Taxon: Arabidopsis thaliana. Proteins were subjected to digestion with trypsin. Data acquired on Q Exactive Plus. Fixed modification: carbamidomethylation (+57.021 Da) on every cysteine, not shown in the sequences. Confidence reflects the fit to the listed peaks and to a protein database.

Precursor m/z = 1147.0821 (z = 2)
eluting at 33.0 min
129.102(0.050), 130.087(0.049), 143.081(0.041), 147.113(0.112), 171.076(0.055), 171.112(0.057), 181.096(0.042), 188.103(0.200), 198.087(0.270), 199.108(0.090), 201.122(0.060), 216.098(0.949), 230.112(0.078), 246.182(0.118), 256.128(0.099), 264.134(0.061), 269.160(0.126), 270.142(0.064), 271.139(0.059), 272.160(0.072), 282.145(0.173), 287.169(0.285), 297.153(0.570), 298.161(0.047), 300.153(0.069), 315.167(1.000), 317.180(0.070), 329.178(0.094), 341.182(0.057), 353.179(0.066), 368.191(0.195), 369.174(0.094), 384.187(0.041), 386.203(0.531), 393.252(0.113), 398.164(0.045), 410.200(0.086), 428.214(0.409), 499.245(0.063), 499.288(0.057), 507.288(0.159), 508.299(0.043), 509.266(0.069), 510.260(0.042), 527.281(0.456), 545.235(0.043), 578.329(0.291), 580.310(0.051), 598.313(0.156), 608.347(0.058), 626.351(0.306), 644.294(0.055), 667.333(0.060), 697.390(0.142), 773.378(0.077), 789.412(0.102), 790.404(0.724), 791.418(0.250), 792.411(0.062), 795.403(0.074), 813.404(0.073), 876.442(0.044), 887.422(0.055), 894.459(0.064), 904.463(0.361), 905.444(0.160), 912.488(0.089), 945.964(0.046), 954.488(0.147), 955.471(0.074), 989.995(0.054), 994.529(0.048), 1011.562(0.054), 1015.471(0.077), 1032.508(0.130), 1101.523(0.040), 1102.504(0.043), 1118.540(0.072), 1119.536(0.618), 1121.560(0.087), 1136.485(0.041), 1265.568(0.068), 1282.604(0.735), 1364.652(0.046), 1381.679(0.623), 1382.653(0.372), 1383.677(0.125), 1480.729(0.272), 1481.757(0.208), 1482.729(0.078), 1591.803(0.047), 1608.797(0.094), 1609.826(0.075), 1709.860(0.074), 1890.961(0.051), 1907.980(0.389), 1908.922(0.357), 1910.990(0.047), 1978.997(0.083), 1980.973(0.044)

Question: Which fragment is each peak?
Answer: {"147.113": "y(1)", "246.182": "y(2)", "393.252": "y(3)", "507.288": "y(4)", "578.329": "y(5)", "790.404": "y(7)", "904.463": "y(8)", "1032.508": "y(9)", "1119.536": "y(10)", "1282.604": "y(11)", "1381.679": "y(12)", "1480.729": "y(13)", "1608.797": "y(14)", "1709.860": "y(15)", "1907.980": "y(17)", "954.488": "y(17)++", "1978.997": "y(18)", "989.995": "y(18)++", "216.098": "b(2)", "315.167": "b(3)", "386.203": "b(4)", "813.404": "b(8)", "912.488": "b(9)", "1011.562": "b(10)", "129.102": "y(1)-H2O", "130.087": "y(1)-NH3", "773.378": "y(7)-NH3", "887.422": "y(8)-NH3", "1015.471": "y(9)-NH3", "1101.523": "y(10)-H2O", "1102.504": "y(10)-NH3", "1265.568": "y(11)-NH3", "1364.652": "y(12)-NH3", "1591.803": "y(14)-NH3", "945.964": "y(17)-NH3++", "198.087": "b(2)-H2O", "297.153": "b(3)-H2O", "368.191": "b(4)-H2O", "369.174": "b(4)-NH3", "667.333": "b(7)-H2O", "795.403": "b(8)-H2O", "894.459": "b(9)-H2O", "994.529": "b(10)-NH3", "188.103": "a(2)", "287.169": "a(3)", "171.112": "internal-VA", "181.096": "internal-PT-H2O", "199.108": "internal-PT", "201.122": "internal-TV", "230.112": "internal-TQ", "270.142": "internal-APT", "272.160": "internal-TVA", "282.145": "internal-PTT-H2O", "300.153": "internal-PTT", "428.214": "internal-PTTQ", "527.281": "internal-PTTQV", "545.235": "internal-PDANF", "626.351": "internal-PTTQVV"}

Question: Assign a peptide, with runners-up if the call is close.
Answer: NTVAPTTQVVYSQNPDANFVK
ID confidence: firm, 99%